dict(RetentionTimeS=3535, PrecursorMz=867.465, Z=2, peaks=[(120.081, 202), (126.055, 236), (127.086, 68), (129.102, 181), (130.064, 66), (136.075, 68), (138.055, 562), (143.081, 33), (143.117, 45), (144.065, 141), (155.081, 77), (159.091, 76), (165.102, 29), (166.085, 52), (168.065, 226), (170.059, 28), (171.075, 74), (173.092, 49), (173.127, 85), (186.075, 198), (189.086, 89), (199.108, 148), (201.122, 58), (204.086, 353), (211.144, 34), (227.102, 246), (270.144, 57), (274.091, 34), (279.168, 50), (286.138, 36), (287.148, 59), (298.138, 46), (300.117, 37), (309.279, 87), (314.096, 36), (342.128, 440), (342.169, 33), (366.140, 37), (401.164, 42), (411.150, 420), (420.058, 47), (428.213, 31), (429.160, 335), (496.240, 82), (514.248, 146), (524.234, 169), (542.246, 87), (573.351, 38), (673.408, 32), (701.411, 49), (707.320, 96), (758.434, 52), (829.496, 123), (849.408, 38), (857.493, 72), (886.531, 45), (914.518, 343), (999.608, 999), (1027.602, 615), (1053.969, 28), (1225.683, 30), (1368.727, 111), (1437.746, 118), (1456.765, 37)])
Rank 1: FRVVAQGVGIPEDSIF, 99%
Formula: C80H124N20O23 | Explained intensity: 43% | Backbone bonds with an ion: 9 of 15 | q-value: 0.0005 | Order not fixed by the main ion series: F1-A5, P11-D13
Fragment matches: 166.085 y1 | 279.168 y2 | 707.320 y6 | 573.351 b5 | 701.411 b6 | 758.434 b7 | 857.493 b8 | 914.518 b9 | 1027.602 b10 | 1368.727 b13 | 287.148 b2-NH3 | 1437.746 b14-H2O | 999.608 a10 | 342.128 internal-PED | 429.160 internal-PEDS | 542.246 internal-PEDSI | 120.081 imm(F)

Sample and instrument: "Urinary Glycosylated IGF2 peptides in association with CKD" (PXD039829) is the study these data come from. Origin (species): Homo sapiens. Sample conditions: material: urine; method: CE-MS/MS, Orbitrap Velos, positive mode, HCD. The spectra come from peptides that were not subjected to protease digestion.